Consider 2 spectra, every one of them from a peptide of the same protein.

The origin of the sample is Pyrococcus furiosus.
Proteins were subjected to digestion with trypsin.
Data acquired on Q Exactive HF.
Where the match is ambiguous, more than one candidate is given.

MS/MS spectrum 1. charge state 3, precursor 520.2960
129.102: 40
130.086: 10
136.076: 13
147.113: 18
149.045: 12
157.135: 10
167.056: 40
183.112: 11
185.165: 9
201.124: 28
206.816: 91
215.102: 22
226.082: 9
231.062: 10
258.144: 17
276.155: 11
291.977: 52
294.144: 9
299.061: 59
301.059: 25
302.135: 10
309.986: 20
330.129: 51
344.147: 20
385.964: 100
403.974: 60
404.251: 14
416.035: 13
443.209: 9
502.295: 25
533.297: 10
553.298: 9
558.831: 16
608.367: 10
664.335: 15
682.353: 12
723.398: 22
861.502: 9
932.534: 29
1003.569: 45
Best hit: IDDVIAASKLEKEK, probability 0.99
Peak labels: 129.102 is y1-H2O, 130.086 is y1-NH3, 147.113 is y1, 201.124 is a2, 258.144 is y2-H2O, 276.155 is y2, 330.129 is int DDV, 344.147 is b3, 404.251 is y3, 443.209 is b4, 502.295 is y9 2+, 533.297 is y4, 558.831 is y10 2+, 608.367 is y11 2+, 723.398 is y13 2+, 861.502 is y7, 932.534 is y8, 1003.569 is y9

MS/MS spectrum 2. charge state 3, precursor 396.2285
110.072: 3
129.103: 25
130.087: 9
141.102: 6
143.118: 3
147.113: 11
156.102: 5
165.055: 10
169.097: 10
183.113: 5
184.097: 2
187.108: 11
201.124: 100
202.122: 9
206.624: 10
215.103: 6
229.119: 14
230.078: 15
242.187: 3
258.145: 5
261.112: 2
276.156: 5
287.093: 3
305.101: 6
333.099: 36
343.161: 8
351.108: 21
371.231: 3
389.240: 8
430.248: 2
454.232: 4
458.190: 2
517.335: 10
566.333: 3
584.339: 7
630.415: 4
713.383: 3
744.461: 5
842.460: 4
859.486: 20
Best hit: VDIDNIKLEK, probability 0.99
Peak labels: 129.103 is y1-H2O, 130.087 is y1-NH3, 147.113 is y1, 187.108 is a2, 215.103 is b2, 258.145 is y2-H2O, 276.156 is y2, 343.161 is int IDN, 371.231 is y3-H2O, 389.240 is y3, 430.248 is y7 2+, 458.190 is int DIDN, 517.335 is y4, 630.415 is y5, 744.461 is y6, 842.460 is y7-NH3, 859.486 is y7

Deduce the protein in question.
Thermosome subunit (PFDSM3638_09940, A0A5C0XS07).

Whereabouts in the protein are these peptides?
VDIDNIKLEK (195-204), IDDVIAASKLEKEK (518-531).

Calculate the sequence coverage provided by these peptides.
24 of the 549 residues, or 4%.